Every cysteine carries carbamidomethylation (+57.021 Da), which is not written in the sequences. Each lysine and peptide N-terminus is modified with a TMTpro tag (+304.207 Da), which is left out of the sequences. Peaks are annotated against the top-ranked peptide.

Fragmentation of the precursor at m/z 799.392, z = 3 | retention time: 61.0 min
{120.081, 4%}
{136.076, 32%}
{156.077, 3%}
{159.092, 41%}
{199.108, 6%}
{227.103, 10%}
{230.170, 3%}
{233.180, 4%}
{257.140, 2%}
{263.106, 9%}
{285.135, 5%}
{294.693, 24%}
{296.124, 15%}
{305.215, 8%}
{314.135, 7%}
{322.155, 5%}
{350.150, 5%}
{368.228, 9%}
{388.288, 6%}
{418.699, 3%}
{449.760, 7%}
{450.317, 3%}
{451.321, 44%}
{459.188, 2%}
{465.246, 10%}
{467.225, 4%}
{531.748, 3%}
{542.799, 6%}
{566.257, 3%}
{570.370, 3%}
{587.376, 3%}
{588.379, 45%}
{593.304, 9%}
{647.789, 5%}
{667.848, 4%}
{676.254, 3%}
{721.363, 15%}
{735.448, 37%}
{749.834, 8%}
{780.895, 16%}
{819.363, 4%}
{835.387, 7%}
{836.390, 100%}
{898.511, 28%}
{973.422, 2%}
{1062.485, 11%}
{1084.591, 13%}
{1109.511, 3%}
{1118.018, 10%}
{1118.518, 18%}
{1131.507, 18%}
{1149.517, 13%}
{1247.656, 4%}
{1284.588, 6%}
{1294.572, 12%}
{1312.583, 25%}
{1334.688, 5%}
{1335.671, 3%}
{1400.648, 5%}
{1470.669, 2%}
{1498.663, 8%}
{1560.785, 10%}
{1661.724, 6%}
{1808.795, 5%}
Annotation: 451.32 [y1 +K] | 588.38 [y2 +H] | 294.69 [y2(2+)] | 735.45 [y3 +F] | 368.23 [y3(2+)] | 898.51 [y4 +Y] | 449.76 [y4(2+)] | 1084.59 [y5 +W] | 542.80 [y5(2+)] | 1247.66 [y6 +Y] | 1334.69 [y7 +S] | 667.85 [y7(2+)] | 1560.79 [y9 +PE] | 780.90 [y9(2+)] | 465.25 [b1 +C] | 593.30 [b2 +Q] | 721.36 [b3 +Q] | 836.39 [b4 +D] | 1062.49 [b6 +PE] | 1149.52 [b7 +S] | 1312.58 [b8 +Y] | 1498.66 [b9 +W] | 1661.72 [b10 +Y] | 1808.80 [b11 +F] | 973.42 [b12(2+) +H] | 570.37 [y2-H2O] | 819.36 [b4-NH3] | 1131.51 [b7-H2O] | 1294.57 [b8-H2O] | 1284.59 [a8] | 1470.67 [a9] | 199.11 [internal PE-CO] | 227.10 [internal PE] | 257.14 [internal FH-CO] | 285.14 [internal FH] | 296.12 [internal PES-H2O] | 314.14 [internal PES] | 322.16 [internal YW-CO] | 350.15 [internal YW] | 120.08 [immonium F] | 136.08 [immonium Y] | 159.09 [immonium W] | 305.22 [tag ion]
Peptide call: CQQDPESYWYFHK 99%
Modifications: only the fixed ones | Explained intensity: 86% | Bonds covered: 11 of 12 | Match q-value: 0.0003 | Measured neutral mass: 2395.154 Da | Residues whose order the peaks leave open: P5-E6

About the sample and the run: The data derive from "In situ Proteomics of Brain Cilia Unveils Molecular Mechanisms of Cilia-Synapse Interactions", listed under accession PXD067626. The sample material stems from Mus musculus. Sample conditions: extract: streptavidin-enriched biotinylated proteins; fraction: fraction 7. Digest: trypsin. MS2 fragmentation method: HCD.